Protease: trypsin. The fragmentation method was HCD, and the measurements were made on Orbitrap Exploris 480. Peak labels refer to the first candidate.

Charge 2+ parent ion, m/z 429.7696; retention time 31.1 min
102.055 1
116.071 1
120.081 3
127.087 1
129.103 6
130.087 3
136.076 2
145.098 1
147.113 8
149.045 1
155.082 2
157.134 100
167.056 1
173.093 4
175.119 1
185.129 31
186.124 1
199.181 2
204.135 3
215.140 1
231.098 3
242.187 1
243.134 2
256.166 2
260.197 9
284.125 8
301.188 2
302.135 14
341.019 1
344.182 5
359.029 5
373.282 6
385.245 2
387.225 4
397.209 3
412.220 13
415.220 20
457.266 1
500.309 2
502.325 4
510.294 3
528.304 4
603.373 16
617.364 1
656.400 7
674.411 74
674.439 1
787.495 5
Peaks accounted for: 147.113 y1 +K | 260.197 y2 +L | 373.282 y3 +L | 231.098 b2 +TE | 302.135 b3 +A | 415.220 b4 +I | 129.103 y1-H2O | 130.087 y1-NH3 | 242.187 y2-H2O | 284.125 b3-H2O | 397.209 b4-H2O | 387.225 a4 | 102.055 E immonium
Leading candidate: TEAIALLK
Assignment confidence: secure
Mods: none
Intensity explained: 22%
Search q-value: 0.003
Specificity: one end was not made by the enzyme